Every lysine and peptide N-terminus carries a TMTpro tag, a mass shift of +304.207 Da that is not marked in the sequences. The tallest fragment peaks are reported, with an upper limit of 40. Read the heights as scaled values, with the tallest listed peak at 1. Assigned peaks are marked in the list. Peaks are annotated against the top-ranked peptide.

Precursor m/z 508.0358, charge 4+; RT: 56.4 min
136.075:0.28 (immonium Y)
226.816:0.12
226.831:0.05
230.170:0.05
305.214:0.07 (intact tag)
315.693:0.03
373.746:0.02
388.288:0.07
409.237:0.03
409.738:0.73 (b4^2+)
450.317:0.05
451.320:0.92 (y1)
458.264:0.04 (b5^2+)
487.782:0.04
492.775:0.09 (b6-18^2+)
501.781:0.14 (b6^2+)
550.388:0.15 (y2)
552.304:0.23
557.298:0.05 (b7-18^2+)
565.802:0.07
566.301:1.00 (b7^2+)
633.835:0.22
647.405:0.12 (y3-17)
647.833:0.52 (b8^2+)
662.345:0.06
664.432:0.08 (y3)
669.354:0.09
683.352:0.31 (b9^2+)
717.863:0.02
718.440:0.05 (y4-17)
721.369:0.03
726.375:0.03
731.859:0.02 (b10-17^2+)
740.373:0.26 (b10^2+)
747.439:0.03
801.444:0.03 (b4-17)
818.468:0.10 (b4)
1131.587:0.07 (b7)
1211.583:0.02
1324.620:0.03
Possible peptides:
1. ERLDPSEYANVK (0.99)
Mass error: +0.2 ppm | Precursor neutral mass: 2028.114 Da | Stretches of unproven order: E1-D4

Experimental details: Proteins were cut into peptides with trypsin. MS instrument: Orbitrap Fusion Lumos.